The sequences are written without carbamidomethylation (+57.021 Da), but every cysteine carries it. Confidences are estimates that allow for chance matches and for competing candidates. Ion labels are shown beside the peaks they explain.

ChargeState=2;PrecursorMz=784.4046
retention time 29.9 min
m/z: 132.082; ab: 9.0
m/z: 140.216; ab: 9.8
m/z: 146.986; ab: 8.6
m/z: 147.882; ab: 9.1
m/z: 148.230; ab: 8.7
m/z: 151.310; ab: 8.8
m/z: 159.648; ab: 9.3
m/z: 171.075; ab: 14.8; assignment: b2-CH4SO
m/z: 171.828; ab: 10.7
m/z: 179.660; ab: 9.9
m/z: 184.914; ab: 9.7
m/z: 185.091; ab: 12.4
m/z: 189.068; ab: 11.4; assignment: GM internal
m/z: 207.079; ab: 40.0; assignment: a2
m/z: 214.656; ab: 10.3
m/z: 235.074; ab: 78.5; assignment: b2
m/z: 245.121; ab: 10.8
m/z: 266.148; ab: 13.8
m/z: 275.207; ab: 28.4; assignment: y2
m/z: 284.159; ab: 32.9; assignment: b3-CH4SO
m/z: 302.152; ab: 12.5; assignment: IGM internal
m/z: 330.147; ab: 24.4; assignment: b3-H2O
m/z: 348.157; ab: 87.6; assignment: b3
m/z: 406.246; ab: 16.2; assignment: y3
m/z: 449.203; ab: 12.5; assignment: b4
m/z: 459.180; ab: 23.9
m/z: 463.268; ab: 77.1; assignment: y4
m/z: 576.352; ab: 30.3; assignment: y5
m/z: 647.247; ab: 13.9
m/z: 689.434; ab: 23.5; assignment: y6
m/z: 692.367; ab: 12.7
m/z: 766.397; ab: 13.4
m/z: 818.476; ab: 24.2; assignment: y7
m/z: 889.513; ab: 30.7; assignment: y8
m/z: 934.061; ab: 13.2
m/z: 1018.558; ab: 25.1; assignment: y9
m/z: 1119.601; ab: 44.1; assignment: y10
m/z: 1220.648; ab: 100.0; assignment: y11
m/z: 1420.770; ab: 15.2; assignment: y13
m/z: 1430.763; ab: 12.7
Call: M[Oxidation]SITTEAELIGMKK - near certain
Chemical formula: C66H118N16O23S2
Backbone bonds with an ion: 12 of 13
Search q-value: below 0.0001
Source protein: Methionine aminopeptidase (map, A5FNM5)
Position in protein: 1-14

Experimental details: Species: Flavobacterium johnsoniae UW101. Experimental condition: strain: UW101; material: soluble fraction; extract: SDS-PAGE gel bands, trypsin digest. Digestion protease: trypsin. MS/MS acquired on Orbitrap Fusion Lumos.